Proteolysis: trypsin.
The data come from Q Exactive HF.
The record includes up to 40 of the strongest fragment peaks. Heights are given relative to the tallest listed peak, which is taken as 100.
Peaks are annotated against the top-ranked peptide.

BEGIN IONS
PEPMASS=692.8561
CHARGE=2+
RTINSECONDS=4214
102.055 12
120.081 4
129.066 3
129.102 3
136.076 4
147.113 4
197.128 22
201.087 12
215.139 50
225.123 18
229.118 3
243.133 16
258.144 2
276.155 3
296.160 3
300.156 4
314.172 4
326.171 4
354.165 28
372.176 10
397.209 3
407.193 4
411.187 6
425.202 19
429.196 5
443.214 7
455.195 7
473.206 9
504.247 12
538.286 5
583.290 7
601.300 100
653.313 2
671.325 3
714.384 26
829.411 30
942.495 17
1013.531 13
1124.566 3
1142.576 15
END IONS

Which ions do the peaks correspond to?
102.06 is a_1, 129.10 is y_1-H2O, 147.11 is y_1, 201.09 is internal EA, 215.14 is a_2, 225.12 is b_2-H2O, 229.12 is internal LD, 243.13 is b_2, 258.14 is y_2-H2O, 276.16 is y_2, 296.16 is internal IEA-H2O, 300.16 is internal ALD, 314.17 is internal IEA, 326.17 is internal DLP, 354.17 is b_3-H2O, 372.18 is b_3, 407.19 is y_3, 425.20 is b_4-H2O, 429.20 is internal EALD, 443.21 is b_4, 455.20 is internal PPME, 504.25 is y_4, 538.29 is b_5-H2O, 583.29 is y_5-H2O, 601.30 is y_5, 653.31 is b_6-H2O, 671.33 is b_6, 714.38 is y_6, 829.41 is y_7, 942.50 is y_8, 1013.53 is y_9, 1124.57 is y_10-H2O, 1142.58 is y_10

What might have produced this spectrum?
- EIEALDLPPMEK (very strong)

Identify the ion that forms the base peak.
That peak, m/z 601.300, is y_5: the last 5 residues (PPMEK), charge 1+.

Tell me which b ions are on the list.
b2, b3, b4 and b6.

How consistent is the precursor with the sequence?
Calculated m/z 692.8551 implies an error of +1.5 ppm.